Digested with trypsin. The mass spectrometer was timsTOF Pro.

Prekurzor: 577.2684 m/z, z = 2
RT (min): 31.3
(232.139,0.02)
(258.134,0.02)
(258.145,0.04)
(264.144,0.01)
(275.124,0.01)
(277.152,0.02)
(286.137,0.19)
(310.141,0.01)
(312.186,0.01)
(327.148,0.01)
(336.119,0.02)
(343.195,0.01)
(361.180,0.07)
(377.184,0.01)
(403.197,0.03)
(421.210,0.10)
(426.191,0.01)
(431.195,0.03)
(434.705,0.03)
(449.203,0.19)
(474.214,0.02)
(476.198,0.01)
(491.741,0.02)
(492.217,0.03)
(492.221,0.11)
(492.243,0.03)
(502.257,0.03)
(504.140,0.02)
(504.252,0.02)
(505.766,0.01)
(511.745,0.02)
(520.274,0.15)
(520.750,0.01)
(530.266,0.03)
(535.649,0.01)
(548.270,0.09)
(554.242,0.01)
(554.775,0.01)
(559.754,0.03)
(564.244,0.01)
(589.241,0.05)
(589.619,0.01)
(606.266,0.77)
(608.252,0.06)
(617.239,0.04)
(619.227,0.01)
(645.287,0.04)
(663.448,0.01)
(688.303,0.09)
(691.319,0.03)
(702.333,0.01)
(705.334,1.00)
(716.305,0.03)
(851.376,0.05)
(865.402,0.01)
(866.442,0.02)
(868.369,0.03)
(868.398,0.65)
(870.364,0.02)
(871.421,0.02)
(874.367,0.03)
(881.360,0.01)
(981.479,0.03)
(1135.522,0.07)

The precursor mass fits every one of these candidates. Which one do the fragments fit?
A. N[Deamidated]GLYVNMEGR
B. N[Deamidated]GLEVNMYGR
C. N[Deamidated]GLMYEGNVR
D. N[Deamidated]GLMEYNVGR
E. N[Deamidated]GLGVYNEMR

Result: A, N[Deamidated]GLYVNMEGR. Ion matches (b and y): 11 for A, 5 for B, 4 for C, 5 for D and 4 for E.

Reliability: 0.98
Fragment assignments: 705.334 -> y6; 606.266 -> y5; 868.398 -> y7; 449.203 -> b4; 286.137 -> b3; 520.274 -> a5; 492.221 -> y4; 421.210 -> a4; 688.303 -> y6-NH3; 548.270 -> b5; 361.180 -> y3; 589.241 -> y5-NH3; 851.376 -> y7-NH3; 258.145 -> a3; 645.287 -> b6-NH3; 434.705 -> y7 2+; 431.195 -> b4-H2O; 530.266 -> b5-H2O; 981.479 -> y8; 474.214 -> y4-H2O; 277.152 -> int LY; 232.139 -> y2; 426.191 -> y7-NH3 2+; 377.184 -> int YVN